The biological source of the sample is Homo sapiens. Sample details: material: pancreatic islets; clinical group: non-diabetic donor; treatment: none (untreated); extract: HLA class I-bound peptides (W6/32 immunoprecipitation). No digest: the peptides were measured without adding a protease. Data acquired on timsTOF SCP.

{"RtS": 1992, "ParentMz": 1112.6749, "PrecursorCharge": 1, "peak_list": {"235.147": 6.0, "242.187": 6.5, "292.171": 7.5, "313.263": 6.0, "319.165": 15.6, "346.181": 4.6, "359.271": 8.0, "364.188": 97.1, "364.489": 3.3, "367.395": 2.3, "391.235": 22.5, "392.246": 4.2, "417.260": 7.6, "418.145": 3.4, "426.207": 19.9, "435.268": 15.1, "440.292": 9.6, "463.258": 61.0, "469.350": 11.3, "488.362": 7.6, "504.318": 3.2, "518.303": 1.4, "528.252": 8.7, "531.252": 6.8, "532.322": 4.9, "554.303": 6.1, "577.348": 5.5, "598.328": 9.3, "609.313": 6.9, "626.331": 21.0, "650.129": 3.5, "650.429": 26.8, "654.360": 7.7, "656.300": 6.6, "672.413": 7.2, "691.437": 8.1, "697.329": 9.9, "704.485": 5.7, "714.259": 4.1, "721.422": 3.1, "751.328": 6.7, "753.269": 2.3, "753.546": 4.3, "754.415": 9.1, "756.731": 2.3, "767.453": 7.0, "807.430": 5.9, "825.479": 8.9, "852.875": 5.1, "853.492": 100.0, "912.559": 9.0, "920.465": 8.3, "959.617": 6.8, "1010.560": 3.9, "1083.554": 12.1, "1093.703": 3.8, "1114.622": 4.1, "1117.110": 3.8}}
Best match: SIYVYKVLK, 99%
Elemental formula: C55H89N11O13 | Intensity explained: 64% | Bond coverage: 6 of 8 | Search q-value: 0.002 | Order taken from the database: S1-I2, L8-K9
Annotated peaks: 359.271 = y3 | 650.429 = y5 | 912.559 = y7 | 364.188 = b3 | 463.258 = b4 | 626.331 = b5 | 754.415 = b6 | 853.492 = b7 | 242.187 = y2-H2O | 469.350 = y4-H2O | 435.268 = a4 | 598.328 = a5 | 292.171 = int(YK) | 391.235 = int(VYK) | 426.207 = int(YVY) | 504.318 = int(YKVL) | 554.303 = int(YVYK)